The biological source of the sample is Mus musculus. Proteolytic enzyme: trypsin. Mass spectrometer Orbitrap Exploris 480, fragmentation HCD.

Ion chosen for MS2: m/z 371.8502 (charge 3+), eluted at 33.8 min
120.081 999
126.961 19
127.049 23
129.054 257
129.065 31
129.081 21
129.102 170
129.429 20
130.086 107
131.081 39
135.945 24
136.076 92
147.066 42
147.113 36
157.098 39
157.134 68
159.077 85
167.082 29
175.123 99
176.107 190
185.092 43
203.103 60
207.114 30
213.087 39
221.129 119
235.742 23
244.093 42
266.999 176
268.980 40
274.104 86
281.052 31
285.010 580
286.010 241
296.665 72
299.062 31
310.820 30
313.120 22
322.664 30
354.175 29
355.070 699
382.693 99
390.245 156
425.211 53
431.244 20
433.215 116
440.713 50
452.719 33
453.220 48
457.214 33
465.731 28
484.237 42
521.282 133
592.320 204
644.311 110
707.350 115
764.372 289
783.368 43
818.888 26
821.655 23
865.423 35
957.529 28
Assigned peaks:
ion	m/z
immonium F	120.08
a2	221.13
internal-GDA	244.09
internal-TGD	274.10
y5++	296.67
y6++	354.18
y7++	382.69
y3	390.25
y8++	433.22
y4	521.28
y5	592.32
y6	707.35
y7	764.37
y8	865.42
Best match: FTTGDAMSKR, 99%
Theoretical neutral mass: 1112.5284 Da
Mass error: +0.3 ppm
Bonds covered: 6 of 9
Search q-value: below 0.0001
Protein match: Coactosin-like protein (Cotl1, Q9CQI6)
Species: Mus musculus
Neutral mass: 1112.529 Da